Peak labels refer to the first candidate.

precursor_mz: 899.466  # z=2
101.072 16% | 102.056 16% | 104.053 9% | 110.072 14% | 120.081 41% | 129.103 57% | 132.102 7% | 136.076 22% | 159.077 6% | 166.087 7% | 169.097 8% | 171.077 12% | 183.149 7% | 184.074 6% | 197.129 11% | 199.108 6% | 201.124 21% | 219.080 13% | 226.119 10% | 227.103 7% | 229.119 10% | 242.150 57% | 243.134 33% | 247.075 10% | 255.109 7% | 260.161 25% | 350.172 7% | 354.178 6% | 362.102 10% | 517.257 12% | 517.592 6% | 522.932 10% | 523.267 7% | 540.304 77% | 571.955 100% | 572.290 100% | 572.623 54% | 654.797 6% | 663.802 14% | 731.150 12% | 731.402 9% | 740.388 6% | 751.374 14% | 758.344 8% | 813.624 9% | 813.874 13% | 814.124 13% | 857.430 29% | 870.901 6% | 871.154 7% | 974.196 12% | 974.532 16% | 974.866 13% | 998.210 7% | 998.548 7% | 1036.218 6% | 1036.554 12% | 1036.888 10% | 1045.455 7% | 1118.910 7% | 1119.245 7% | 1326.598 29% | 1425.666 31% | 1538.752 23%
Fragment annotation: y1 +L at 132.10; y2 +Q at 260.16; b7 at 751.37; b12 at 1326.60; b12++ at 663.80; b13 +V at 1425.67; b14 +I at 1538.75; y2-H2O at 242.15; y2-NH3 at 243.13; b3-H2O at 255.11; b4-H2O at 354.18; b12-H2O++ at 654.80; immonium Q at 101.07; immonium E at 102.06; immonium H at 110.07; immonium Y at 136.08
Proposed peptides:
- NGTVIEHPEYGEVIQL, probability 0.85
Elemental formula: C80H124N20O27; Monoisotopic mass: 1796.8945 Da; Cleavages seen: 5 of 15; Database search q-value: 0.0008; Neutral mass: 1796.917 Da

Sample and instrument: Sample organism: Mus musculus. The sample: material: brain; strain: C57BL/KS; genotype: Lepr db/+; health: lean control; time: age 15 weeks. The experiment did not involve protease digestion of the sample. The method of fragmentation was HCD.